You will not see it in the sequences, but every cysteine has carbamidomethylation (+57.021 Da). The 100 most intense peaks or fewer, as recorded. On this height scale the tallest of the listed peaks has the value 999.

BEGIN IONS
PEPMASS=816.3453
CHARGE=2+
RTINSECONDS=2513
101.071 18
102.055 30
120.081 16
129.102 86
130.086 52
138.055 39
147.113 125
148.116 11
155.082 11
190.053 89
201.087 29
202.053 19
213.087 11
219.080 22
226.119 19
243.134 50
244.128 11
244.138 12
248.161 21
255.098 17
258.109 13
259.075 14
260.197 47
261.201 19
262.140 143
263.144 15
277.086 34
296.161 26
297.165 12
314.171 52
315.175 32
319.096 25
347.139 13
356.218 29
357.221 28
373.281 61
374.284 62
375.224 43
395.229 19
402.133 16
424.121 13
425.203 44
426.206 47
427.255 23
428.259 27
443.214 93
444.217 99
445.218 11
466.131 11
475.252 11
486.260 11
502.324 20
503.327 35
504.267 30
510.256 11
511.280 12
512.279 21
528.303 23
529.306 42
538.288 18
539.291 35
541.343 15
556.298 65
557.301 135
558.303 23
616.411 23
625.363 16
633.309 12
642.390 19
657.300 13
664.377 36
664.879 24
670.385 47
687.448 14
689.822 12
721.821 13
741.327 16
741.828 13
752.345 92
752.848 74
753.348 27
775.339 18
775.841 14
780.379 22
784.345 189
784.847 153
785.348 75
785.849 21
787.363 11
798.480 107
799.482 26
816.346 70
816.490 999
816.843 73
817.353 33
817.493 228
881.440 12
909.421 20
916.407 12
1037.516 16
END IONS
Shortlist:
1. [Acetyl]-M[Oxidation]EM[Oxidation]EKEFEEIDK (0.99)
Mods: acetylation on the N-terminus, oxidation on M1 and oxidation on M3; Calculated monoisotopic mass: 1630.6742 Da; Protein: Tyrosine-protein phosphatase non-receptor type 1 (Ptpn1, P35821); Residues: 1-12; Precursor neutral mass: 1630.676 Da; Order taken from the database: none
Ion assignments:
102.055 immonium E
120.081 immonium F
129.102 y1-H2O
130.086 y1-NH3
147.113 y1
148.116 y1 13C
190.053 b1
244.128 y2-H2O
255.098 b2-CH4SO
262.140 y2
263.144 y2 13C
319.096 b2
375.224 y3
402.133 b3-CH4SO
466.131 b3
486.260 y4-H2O
504.267 y4
510.256 y8-H2O^2
633.309 y5
657.300 y10^2
689.822 y11-CH4SO^2
721.821 y11^2
780.379 y6
784.345 prec-CH4SO^2
784.847 prec-CH4SO^2 13C
785.348 prec-CH4SO^2 13C2
785.849 prec-CH4SO^2 13C3
816.346 prec^2
816.843 prec^2 13C
817.353 prec^2 13C2
909.421 y7
1037.516 y8
Likely co-fragmented peptide: AM[Oxidation]QEQLENYDFTK, charge 2, m/z 816.86; its peaks: b2 219.080, y2 248.161, b3 347.139, y3 395.229, y6 787.363, y7 916.407

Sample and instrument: The specimen is from Mus musculus. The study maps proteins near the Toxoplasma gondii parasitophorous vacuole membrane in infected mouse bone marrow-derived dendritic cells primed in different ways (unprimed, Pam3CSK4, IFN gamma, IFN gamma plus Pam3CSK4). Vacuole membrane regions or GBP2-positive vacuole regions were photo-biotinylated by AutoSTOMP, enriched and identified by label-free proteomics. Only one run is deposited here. Sample conditions: strain: T. gondii ME49 expressing GFP and luciferase; material: bone marrow-derived dendritic cells; treatment: Toxoplasma gondii infection; time: 2 h post-infection. Cleavage enzyme: trypsin. Acquisition details: instrument Q Exactive HF, fragmentation HCD.